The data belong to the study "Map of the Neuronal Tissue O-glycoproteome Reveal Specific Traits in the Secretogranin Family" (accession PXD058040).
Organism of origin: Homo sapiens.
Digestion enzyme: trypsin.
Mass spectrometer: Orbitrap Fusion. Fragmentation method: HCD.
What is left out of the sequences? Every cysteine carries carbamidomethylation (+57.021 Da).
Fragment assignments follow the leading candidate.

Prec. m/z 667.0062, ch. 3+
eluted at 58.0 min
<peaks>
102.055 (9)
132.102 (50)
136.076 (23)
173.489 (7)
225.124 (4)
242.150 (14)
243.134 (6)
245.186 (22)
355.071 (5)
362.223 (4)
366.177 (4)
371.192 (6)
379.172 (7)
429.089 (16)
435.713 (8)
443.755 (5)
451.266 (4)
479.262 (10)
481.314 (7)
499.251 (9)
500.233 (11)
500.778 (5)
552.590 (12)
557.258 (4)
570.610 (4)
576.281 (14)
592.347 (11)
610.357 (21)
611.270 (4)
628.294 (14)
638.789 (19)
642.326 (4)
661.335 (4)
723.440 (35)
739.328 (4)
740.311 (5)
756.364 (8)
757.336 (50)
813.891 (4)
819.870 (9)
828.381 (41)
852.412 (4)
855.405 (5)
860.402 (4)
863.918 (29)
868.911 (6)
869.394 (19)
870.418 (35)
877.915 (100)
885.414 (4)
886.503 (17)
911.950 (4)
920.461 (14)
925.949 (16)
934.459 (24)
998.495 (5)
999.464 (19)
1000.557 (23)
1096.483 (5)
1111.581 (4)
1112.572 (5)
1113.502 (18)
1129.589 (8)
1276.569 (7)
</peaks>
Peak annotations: 132.102 y1 +L, 245.186 y2 +L, 481.314 y4 +HV, 610.357 y5 +E, 723.440 y6 +I, 362.223 y6^2+, 886.503 y7 +Y, 443.755 y7^2+, 500.778 y8^2+ +N, 1129.589 y9 +E, 242.150 b2 +LQ, 371.192 b3 +E, 499.251 b4 +Q, 628.294 b5 +E, 757.336 b6 +E, 870.418 b7 +L, 999.464 b8 +E, 1113.502 b9 +N, 1276.569 b10 +Y, 828.381 b13^2+ +IEH, 877.915 b14^2+ +V, 934.459 b15^2+ +L, 592.347 y5-18, 1111.581 y9-18, 1112.572 y9-17, 225.124 b2-17, 611.270 b5-17, 739.328 b6-18, 740.311 b6-17, 852.412 b7-18, 1096.483 b9-17, 819.870 b13-17^2+, 868.911 b14-18^2+, 869.394 b14-17^2+, 925.949 b15-17^2+, 661.335 precursor-17^3+, 243.134 int. EL, 366.177 int. EHV, 479.262 int. IEHV, 500.233 int. QEEL, 102.055 imm(E), 136.076 imm(Y)
Peptide candidates:
- LQEQEELENYIEHVLL | 99%
Molecular formula: C89H139N21O31; Monoisotopic mass: 1997.9946 Da; Explained intensity: 77%; Cleavages seen: 14 of 15; Protein match: Neurosecretory protein VGF (VGF, O15240); Location: 597-612; Taxon: Homo sapiens; Termini: one end was not made by the enzyme